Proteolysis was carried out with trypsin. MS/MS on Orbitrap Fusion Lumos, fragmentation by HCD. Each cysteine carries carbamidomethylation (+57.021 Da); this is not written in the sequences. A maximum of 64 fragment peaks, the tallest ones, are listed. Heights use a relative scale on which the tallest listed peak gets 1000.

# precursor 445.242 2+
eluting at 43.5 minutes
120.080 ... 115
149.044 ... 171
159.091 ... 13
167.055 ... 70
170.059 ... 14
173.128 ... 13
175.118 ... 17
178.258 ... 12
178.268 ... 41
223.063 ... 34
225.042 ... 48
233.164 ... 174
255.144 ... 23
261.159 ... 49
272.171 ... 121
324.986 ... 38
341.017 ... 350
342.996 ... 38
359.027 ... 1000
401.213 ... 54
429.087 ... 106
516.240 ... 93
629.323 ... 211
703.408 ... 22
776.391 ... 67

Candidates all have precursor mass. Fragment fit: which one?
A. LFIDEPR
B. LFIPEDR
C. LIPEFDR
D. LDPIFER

A, namely LFIDEPR. Count of matched b and y ions: 7 for A, 5 for B, 2 for C and 2 for D.

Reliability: 99%
Assignments: 120.080 [imm F], 175.118 [y1+], 233.164 [a2+], 255.144 [y2-NH3+], 261.159 [b2+], 272.171 [y2+], 401.213 [y3+], 516.240 [y4+], 629.323 [y5+], 776.391 [y6+]